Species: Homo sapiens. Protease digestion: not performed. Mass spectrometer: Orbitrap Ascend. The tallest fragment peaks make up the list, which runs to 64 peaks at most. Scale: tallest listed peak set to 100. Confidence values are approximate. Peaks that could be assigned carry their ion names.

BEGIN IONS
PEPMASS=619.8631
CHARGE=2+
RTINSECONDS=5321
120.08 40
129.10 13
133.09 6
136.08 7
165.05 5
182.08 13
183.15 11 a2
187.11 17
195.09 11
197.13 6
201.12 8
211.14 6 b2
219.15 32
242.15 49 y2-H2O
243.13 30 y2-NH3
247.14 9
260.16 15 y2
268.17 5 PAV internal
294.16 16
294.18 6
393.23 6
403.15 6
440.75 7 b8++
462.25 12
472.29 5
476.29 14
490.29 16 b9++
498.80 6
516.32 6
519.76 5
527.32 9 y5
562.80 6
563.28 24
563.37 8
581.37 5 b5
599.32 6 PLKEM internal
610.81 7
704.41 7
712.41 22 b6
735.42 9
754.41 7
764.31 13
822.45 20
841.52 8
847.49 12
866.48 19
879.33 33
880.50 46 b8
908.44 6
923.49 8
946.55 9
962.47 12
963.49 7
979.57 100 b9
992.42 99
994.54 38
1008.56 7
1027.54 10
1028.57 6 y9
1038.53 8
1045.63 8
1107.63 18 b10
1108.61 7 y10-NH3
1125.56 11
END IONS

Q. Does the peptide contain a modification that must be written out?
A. None to report.

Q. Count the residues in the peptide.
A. 11 residues.

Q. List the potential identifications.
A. {"IPLKEMPAVQL": 0.99}
Probable co-eluting peptide: GHVVPTILEKF/2 at m/z 620.36, with b2 = 195.09, b3 = 294.16, b4 = 393.23, b7 = 704.41, y7 = 847.49, y9 = 1045.63